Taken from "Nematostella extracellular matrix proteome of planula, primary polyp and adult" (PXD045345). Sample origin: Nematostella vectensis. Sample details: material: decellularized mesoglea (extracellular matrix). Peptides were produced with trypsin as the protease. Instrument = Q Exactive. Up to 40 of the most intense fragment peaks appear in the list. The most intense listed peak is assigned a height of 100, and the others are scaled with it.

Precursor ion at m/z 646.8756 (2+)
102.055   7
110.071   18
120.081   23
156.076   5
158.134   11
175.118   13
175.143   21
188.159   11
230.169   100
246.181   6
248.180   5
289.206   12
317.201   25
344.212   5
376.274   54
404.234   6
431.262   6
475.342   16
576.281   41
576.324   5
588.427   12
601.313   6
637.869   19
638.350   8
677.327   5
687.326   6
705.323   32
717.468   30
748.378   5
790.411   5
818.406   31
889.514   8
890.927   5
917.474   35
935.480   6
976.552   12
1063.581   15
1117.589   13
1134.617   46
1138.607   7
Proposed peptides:
* [+229.1629]-SSGDELVK[+229.1629]	99%
Modifications: a TMT 6/10/11-plex tag on the N-terminus and a TMT 6/10/11-plex tag on K8
Molecular formula: C50[13C]8H99N11[15N]2O19
Error: -1.8 ppm
Intensity explained: 65%
Bonds covered: 6 of 7
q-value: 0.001
Protein match: Cytoplasmic dynein 2 heavy chain 1 (NEMVEDRAFT_v1g244113, A7SBE7)
Peak assignments:
mz,ion
230.169,tag ion
376.274,y1+
576.281,b4+
917.474,b7+
705.323,b5+
818.406,b6+
717.468,y4+
317.201,b1+
637.869,precursor-H2O++
475.342,y2+
588.427,y3+
976.552,y7+
289.206,a1+
889.514,y6+
102.055,immonium E
404.234,b2+
790.411,a6+
677.327,a5+